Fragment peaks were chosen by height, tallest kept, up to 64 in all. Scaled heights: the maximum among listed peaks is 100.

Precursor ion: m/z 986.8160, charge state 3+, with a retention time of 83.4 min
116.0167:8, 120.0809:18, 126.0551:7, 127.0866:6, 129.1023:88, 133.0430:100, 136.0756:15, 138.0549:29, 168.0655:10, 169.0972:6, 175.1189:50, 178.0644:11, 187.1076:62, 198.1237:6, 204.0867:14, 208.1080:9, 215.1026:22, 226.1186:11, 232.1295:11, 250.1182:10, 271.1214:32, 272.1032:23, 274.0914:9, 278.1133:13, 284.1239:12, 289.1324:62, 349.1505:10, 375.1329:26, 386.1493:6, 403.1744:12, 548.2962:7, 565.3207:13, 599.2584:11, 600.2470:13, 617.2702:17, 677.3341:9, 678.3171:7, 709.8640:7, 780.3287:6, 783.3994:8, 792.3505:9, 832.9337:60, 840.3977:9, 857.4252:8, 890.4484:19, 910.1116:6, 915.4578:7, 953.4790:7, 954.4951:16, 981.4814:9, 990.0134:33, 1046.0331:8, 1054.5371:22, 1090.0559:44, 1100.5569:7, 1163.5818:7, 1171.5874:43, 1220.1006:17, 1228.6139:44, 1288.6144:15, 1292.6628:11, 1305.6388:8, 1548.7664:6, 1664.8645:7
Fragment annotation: imm(F) (120.08), imm(C(cam)) (133.04), imm(Y) (136.08), y1 (175.12), a2 (187.11), b2 (215.10), internal NY-CO (250.12), internal NY (278.11), internal C(+57.02)K (289.13), internal NYA (349.15), b3 (375.13), internal C(+57.02)KN (403.17), y4-NH3 (548.30), y4 (565.32), b5-H2O (599.26), b5-NH3 (600.25), b5 (617.27), y5-NH3 (677.33), y11++ (709.86), b6 (780.33), y12++ (783.40), y13++ (832.93), y6-NH3 (840.40), y6 (857.43), y14++ (890.45), y7-NH3 (953.48), y15++ (954.50), y16++ (990.01), y17++ (1054.54), y18++ (1090.06), y8-NH3 (1100.56), y19++ (1171.59), y20-NH3++ (1220.10), y20++ (1228.61), y10-NH3 (1288.61), y21++ (1292.66), y10 (1305.64), y12-NH3 (1548.77), y13 (1664.86)
What it could be:
#1 DVC(+57.02)KNYAEAKDVFLGMFLYEYARR, 99%
Modified residues: carbamidomethylation on C3
Calculated monoisotopic mass: 2957.4204 Da
Intensity explained: 71%
Cleavages seen: 16 of 23
Protein: Albumin (ALB, P02768)
Organism: Homo sapiens
Neutral mass: 2957.426 Da
Order taken from the database: D1-V2, G15-L18, Y19-E20, Y21-R23

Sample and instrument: The material is from Homo sapiens. Conditions of this sample: material: peripheral blood mononuclear cell culture supernatant; treatment: untreated control; extract: secreted proteins; method: Q Exactive shotgun proteomics. Digestion of the proteins employed trypsin. Note that fragmentation was by HCD.